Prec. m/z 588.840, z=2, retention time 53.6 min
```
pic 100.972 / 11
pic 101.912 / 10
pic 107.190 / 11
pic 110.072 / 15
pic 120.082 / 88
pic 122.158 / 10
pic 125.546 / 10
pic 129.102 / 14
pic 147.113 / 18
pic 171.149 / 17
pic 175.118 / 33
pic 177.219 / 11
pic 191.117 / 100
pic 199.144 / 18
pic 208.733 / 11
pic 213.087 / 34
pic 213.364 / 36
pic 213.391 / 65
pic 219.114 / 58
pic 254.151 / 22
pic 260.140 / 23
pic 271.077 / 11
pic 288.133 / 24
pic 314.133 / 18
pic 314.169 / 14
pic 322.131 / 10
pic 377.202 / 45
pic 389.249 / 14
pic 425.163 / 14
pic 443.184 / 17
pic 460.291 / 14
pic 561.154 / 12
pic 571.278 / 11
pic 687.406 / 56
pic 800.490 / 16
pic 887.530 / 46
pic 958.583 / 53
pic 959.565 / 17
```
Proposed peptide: AFASLVQATLR
How sure: 99%
Molecular formula: C53H89N15O15
Calculated mass: 1175.6663 Da
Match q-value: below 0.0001
Protein: NAD-specific glutamate dehydrogenase (gdh, O53203)
Organism: Mycobacterium tuberculosis
Neutral mass: 1175.665 Da
Peak identities: {"immonium F": 120.08, "y1+": 175.12, "a2+": 191.12, "b2+": 219.11, "y3+": 389.25, "y4+": 460.29, "y6+": 687.41, "y7+": 800.49, "y8+": 887.53, "y9+": 958.58}

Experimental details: Origin (species): Mycobacterium tuberculosis. Recorded for this sample: material: cells; medium: Middlebrook 7H9 with OADC; extract: whole-cell lysate, in-gel trypsin digest. Protease: trypsin. Spectrometer: Q Exactive.